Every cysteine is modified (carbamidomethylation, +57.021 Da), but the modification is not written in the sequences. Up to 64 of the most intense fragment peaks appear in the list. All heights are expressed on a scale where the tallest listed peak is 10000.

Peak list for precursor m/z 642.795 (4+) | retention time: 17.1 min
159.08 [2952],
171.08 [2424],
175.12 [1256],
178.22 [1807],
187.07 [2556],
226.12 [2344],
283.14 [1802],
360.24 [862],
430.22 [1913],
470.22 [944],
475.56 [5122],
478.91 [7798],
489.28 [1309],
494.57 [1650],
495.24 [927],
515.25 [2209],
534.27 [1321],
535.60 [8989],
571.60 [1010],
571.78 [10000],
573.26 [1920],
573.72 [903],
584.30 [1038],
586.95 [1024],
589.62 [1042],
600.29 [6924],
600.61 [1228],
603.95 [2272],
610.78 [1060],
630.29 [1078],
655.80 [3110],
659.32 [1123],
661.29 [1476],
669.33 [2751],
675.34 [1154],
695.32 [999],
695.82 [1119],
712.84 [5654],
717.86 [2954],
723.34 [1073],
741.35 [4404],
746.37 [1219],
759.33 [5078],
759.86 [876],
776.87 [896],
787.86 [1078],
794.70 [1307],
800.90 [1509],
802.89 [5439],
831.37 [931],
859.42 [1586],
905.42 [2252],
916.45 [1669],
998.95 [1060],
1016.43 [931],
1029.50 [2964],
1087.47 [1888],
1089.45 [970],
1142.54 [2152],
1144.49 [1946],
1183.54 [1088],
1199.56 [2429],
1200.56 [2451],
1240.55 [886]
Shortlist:
- GESGNKGEP[Oxidation]GSAGPQGP[Oxidation]P[Oxidation]GPSGEEGKR, probability 70%
- anything else, probability 30%
Fragment annotation:
159.08 a_2
171.08 int P[Oxidation]G
175.12 y_1
187.07 b_2
226.12 int PQ
283.14 int GPQ
360.24 y_3
430.22 y_8++
475.56 y_14+++
489.28 y_4
494.57 y_15+++
515.25 y_10++
571.78 y_11++
573.26 b_6
600.29 y_12++
603.95 y_19+++
630.29 b_7
655.80 y_13-NH3++
675.34 y_6
712.84 y_14++
741.35 y_15++
759.33 b_8
776.87 y_16++
794.70 y_25+++
859.42 y_8
905.42 y_19++
916.45 y_9
1016.43 b_11
1029.50 y_10
1087.47 b_12
1142.54 y_11
1144.49 b_13
1199.56 y_12
1200.56 y_12 isotope

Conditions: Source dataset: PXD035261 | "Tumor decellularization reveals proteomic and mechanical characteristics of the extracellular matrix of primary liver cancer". The sample was prepared from Homo sapiens. Cleavage enzyme: trypsin. Instrument: Orbitrap Fusion Lumos (fragmentation by HCD).